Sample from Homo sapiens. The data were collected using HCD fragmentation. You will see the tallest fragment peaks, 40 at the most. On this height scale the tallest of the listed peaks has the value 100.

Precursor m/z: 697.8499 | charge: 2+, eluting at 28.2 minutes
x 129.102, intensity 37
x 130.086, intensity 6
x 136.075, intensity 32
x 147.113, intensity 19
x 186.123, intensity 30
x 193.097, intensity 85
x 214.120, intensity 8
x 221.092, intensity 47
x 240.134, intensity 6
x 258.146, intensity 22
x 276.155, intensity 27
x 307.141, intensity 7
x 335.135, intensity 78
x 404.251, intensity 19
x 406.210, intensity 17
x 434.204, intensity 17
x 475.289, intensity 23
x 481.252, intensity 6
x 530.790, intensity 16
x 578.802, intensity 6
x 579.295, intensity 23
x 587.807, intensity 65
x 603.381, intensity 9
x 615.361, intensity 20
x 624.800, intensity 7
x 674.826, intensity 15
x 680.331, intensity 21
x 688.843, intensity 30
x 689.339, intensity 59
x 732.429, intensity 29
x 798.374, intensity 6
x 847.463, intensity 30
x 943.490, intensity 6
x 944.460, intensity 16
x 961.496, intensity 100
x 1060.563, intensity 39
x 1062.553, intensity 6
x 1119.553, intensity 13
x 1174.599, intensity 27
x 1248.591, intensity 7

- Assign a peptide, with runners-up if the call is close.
  #1 GYNVNDEKAKEK (high)

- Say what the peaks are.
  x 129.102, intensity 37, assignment y1-H2O
x 130.086, intensity 6, assignment y1-NH3
x 136.075, intensity 32, assignment Y immonium
x 147.113, intensity 19, assignment y1
x 186.123, intensity 30, assignment int(NV-CO)
x 193.097, intensity 85, assignment a2
x 214.120, intensity 8, assignment int(NV)
x 221.092, intensity 47, assignment b2
x 240.134, intensity 6, assignment unassigned
x 258.146, intensity 22, assignment y2-H2O
x 276.155, intensity 27, assignment y2
x 307.141, intensity 7, assignment a3
x 335.135, intensity 78, assignment b3
x 404.251, intensity 19, assignment y3
x 406.210, intensity 17, assignment a4
x 434.204, intensity 17, assignment b4
x 475.289, intensity 23, assignment y4
x 481.252, intensity 6, assignment y8++
x 530.790, intensity 16, assignment y9++
x 578.802, intensity 6, assignment y10-H2O++
x 579.295, intensity 23, assignment y10-NH3++
x 587.807, intensity 65, assignment y10++
x 603.381, intensity 9, assignment y5
x 615.361, intensity 20, assignment unassigned
x 624.800, intensity 7, assignment b11++
x 674.826, intensity 15, assignment unassigned
x 680.331, intensity 21, assignment unassigned
x 688.843, intensity 30, assignment parent-H2O++
x 689.339, intensity 59, assignment parent-NH3++
x 732.429, intensity 29, assignment y6
x 798.374, intensity 6, assignment unassigned
x 847.463, intensity 30, assignment y7
x 943.490, intensity 6, assignment y8-H2O
x 944.460, intensity 16, assignment y8-NH3
x 961.496, intensity 100, assignment y8
x 1060.563, intensity 39, assignment y9
x 1062.553, intensity 6, assignment unassigned
x 1119.553, intensity 13, assignment b10
x 1174.599, intensity 27, assignment y10
x 1248.591, intensity 7, assignment b11

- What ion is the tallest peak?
  m/z 961.496: y8, the last 8 residues (NDEKAKEK), charge 1+.

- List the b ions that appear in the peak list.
  b2, b3, b4, b10 and b11.

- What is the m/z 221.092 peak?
  At m/z 221.092 the ion is b2, which denotes the first 2 residues (GY), charge 1+.